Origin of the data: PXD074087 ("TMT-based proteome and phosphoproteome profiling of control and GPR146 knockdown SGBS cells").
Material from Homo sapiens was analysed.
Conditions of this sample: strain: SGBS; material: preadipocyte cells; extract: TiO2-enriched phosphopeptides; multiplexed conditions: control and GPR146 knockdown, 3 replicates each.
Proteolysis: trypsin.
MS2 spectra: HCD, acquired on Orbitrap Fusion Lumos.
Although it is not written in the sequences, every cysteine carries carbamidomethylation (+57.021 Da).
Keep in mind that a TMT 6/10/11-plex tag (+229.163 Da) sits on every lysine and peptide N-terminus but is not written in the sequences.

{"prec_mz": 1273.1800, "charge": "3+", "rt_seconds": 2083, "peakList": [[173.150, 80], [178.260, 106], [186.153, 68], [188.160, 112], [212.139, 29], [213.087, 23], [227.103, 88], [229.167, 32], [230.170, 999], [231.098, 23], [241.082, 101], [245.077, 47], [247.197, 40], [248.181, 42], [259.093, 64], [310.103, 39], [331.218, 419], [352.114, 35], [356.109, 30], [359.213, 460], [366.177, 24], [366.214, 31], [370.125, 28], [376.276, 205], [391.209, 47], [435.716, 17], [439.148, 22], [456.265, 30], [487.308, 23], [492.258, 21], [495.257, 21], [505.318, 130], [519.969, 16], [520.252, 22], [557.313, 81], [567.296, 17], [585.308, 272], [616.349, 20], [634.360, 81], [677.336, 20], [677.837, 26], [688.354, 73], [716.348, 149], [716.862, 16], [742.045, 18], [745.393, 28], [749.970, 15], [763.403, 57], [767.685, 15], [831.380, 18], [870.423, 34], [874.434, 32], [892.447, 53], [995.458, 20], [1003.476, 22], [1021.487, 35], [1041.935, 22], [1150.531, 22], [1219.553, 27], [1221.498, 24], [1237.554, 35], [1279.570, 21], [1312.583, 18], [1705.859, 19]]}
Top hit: EPEMPGPREES(+79.97)EEEEDEDDEEEEEEEK
Probability: 0.99
Monoisotopic mass: 3816.5134 Da | Share of listed intensity explained: 75% | Bonds covered: 13 of 26 | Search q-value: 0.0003 | From protein: Protein DEK (DEK, P35659) | Organism: Homo sapiens | Residues whose order the peaks leave open: P5-G6, P7-D19
Marked peaks:
m/z 230.170: intact tag
m/z 359.213: b1
m/z 331.218: a1
m/z 585.308: b3
m/z 376.276: y1
m/z 716.348: b4
m/z 505.318: y2
m/z 241.082: internal EE-H2O
m/z 227.103: internal PE
m/z 557.313: a3
m/z 634.360: y3
m/z 688.354: a4
m/z 259.093: internal EE
m/z 763.403: y4
m/z 892.447: y5
m/z 245.077: internal ED
m/z 1021.487: y6
m/z 870.423: b6
m/z 874.434: y5-H2O
m/z 456.265: b2
m/z 745.393: y4-H2O
m/z 487.308: y2-H2O
m/z 231.098: internal EE-CO
m/z 1003.476: y6-H2O
m/z 1150.531: y7
m/z 1279.570: y8
m/z 616.349: y3-H2O
m/z 567.296: b3-H2O